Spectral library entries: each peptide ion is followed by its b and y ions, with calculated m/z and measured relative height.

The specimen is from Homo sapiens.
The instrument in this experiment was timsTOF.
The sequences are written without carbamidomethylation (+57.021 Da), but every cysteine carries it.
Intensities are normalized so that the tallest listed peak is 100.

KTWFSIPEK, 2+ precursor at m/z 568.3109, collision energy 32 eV
373.208/100 = y3
416.229/27 = b3
573.324/5 = y5
650.330/33 = b5
720.393/11 = y6
763.414/27 = b6
906.472/25 = y7
989.509/15 = b8
1007.520/44 = y8

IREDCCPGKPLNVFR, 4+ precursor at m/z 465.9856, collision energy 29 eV
322.187/26 = y2
399.235/23 = b3
421.256/23 = y3
465.780/26 = y8²⁺
514.262/100 = b4
535.299/30 = y4
607.276/33 = b10²⁺
648.383/19 = y5
674.293/29 = b5
745.436/63 = y6
834.323/20 = b6
873.531/5 = y7
930.552/17 = y8
1116.492/11 = b9

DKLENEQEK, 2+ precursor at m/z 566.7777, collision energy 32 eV
276.155/98 = y2
357.213/62 = b3
404.214/57 = y3
486.256/69 = b4
647.299/64 = y5
776.342/100 = y6
889.426/46 = y7

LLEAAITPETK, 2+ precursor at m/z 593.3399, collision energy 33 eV
248.160/34 = y2
356.218/100 = b3
427.255/38 = b4
474.256/46 = y4
498.292/28 = b5
575.304/89 = y5
611.376/22 = b6
688.388/76 = y6
759.425/33 = y7
830.462/42 = y8
959.504/51 = y9
1072.589/17 = y10

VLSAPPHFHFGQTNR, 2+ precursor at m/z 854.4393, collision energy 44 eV
213.160/26 = b2
300.192/76 = b3
371.229/100 = b4
575.290/48 = y5
702.393/41 = b7
722.358/45 = y6
849.462/74 = b8
859.417/42 = y7
986.521/47 = b9
1006.485/89 = y8
1143.544/83 = y9
1240.597/86 = y10
1337.650/72 = y11
1495.719/23 = y13

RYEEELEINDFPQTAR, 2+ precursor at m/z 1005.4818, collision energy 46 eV
347.204/86 = y3
572.315/98 = y5
707.299/56 = b5
719.383/93 = y6
834.410/100 = y7
949.426/93 = b7
1190.580/71 = y10

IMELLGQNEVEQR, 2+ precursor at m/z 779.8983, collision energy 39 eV
303.178/4 = y2
374.174/100 = b3
487.258/27 = b4
531.289/25 = y4
600.343/26 = b5
660.331/24 = y5
774.374/23 = y6
785.423/10 = b7
902.433/39 = y7
959.454/69 = y8
1028.508/10 = b9
1072.538/19 = y9
1185.622/25 = y10
1314.665/20 = y11

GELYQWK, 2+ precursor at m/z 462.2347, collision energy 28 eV
333.192/67 = y2
461.251/100 = y3
591.277/34 = b5
624.314/56 = y4
737.398/75 = y5
777.357/14 = b6